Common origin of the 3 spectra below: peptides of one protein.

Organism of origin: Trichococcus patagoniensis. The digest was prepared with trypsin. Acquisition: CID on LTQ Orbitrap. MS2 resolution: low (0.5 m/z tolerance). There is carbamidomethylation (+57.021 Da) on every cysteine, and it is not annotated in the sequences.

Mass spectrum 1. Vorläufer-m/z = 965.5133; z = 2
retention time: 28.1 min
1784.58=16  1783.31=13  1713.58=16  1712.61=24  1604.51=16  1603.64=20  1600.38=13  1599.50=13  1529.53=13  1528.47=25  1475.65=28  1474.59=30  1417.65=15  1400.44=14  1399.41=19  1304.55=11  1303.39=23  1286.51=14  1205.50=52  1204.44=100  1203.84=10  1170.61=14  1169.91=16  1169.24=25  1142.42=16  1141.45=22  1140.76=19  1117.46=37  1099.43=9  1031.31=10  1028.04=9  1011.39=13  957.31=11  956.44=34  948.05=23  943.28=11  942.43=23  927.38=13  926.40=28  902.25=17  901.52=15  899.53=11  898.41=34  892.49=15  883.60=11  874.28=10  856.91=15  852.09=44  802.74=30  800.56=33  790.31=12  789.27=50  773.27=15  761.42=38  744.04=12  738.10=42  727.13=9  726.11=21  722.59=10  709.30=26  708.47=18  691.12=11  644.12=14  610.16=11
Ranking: {"GGIVEGNVSSKEEIEALAK": "confident, 99%"}
Fragment assignments: y6 at 644.12; y7 at 773.27; y8 at 902.25; y10 at 1117.46; y11 at 1204.44; y12 at 1303.39; y13 at 1417.65; y14 at 1474.59; y14++ at 738.10; y15 at 1603.64; y16++ at 852.09; b8 at 726.11; b13 at 1286.51; b14 at 1399.41; b15 at 1528.47; b16 at 1599.50; b16++ at 800.56; b17 at 1712.61; b17++ at 856.91; b18++ at 892.49; y10-H2O at 1099.43; b7-NH3 at 610.16; b11-NH3 at 1011.39; y13++ or b8-NH3 at 709.30; precursor-H2O++ at 956.44; b8 iso1 at 727.13; y11 iso1 at 1205.50; y12 iso1 at 1304.55; b14 iso1 at 1400.44; y14 iso1 at 1475.65; b15 iso1 at 1529.53; b16 iso1 at 1600.38; y15 iso1 at 1604.51; b17 iso1 at 1713.58

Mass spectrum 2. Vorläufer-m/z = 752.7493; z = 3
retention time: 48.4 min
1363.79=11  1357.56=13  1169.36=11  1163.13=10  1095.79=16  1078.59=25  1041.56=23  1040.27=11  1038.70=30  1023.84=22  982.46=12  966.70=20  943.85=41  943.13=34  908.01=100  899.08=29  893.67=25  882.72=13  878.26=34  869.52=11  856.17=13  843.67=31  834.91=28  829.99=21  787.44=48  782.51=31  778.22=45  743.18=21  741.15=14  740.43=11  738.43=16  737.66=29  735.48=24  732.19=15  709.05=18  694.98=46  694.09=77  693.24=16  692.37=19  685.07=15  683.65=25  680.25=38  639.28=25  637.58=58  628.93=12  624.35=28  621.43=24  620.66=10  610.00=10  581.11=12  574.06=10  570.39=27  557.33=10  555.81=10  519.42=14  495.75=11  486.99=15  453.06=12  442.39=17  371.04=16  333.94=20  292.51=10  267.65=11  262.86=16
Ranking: {"LPNREGM[+15.9949]LSM[+15.9949]LLSVLQAPVR": "confident, 99%"}
Fragment assignments: y3 at 371.04; y4 at 442.39; y5 at 570.39; y6 at 683.65; y7 at 782.51; y8 at 869.52; y9 at 982.46; y10 at 1095.79; y17++ at 966.70; y18++ at 1023.84; b11++ at 637.58; b14++ at 787.44; b16++ at 908.01; b17++ at 943.85; b19++ at 1041.56; b11-H2O++ at 628.93; b16-H2O++ at 899.08

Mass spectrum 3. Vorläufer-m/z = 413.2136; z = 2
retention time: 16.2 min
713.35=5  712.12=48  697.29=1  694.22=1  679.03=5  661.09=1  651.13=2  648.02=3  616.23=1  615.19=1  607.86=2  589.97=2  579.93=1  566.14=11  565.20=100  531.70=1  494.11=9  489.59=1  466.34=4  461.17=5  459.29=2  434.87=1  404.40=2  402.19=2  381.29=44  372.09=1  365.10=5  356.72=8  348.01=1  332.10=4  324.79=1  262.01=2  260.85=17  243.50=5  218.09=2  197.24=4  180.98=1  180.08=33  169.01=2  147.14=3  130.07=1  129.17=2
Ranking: {"IM[+15.9949]AEFAK": "confident, 99%"}
Fragment assignments: y1 at 147.14; y3 at 365.10; y4 at 494.11; y5 at 565.20; y6 at 712.12; y6++ at 356.72; b2 at 260.85; b3 at 332.10; b4 at 461.17; b6 at 679.03; a6 at 651.13; y5 iso1 at 566.14

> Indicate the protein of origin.
Large ribosomal subunit protein uL10 (rplJ, A0A2T5IJD6).

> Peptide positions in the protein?
IMAEFAK (96-102), GGIVEGNVSSKEEIEALAK (111-129), LPNREGMLSMLLSVLQAPVR (130-149).

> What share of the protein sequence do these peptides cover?
Out of 166 residues, 46; that is 28%.